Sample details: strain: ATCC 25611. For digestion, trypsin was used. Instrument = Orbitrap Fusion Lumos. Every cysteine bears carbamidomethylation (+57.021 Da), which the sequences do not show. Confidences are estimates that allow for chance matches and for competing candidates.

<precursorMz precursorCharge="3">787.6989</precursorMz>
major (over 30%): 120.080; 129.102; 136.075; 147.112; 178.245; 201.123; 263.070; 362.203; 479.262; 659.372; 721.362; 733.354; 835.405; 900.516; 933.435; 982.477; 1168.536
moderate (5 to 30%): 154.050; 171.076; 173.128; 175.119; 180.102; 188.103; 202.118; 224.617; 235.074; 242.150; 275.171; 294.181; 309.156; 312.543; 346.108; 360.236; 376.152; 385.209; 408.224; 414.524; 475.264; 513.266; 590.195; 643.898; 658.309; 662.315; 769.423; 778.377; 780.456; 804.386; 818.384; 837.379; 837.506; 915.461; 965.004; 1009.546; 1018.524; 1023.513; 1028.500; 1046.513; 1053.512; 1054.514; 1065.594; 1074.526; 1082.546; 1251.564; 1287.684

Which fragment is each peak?
Imm-F 120.080 | y1-H2O 129.102 | y1 147.112 | b2-CH4SO 171.076 | b2 235.074 | y2 294.181 | int(IM(ox)D) 376.152 | int(LAAE) 385.209 | y5 479.262 | b6 662.315 | y7 721.362 | b7 733.354 | b8 804.386 | y8-NH3 818.384 | y8 835.405 | b9 933.435 | y9 982.477 | a10 1018.524 | y19++ 1028.500 | b10 1046.513 | y10 1053.512 | y11 1168.536

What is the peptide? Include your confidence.
SM(ox)ADKLAAEIM(ox)DAFNNQGGAFK - high

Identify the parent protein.
Small ribosomal subunit protein uS7 (rpsG, A0A0S3UJC6), residues 117 to 138; number of other genes with the same peptide: 1.

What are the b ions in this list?
b2, b6, b7, b8, b9 and b10.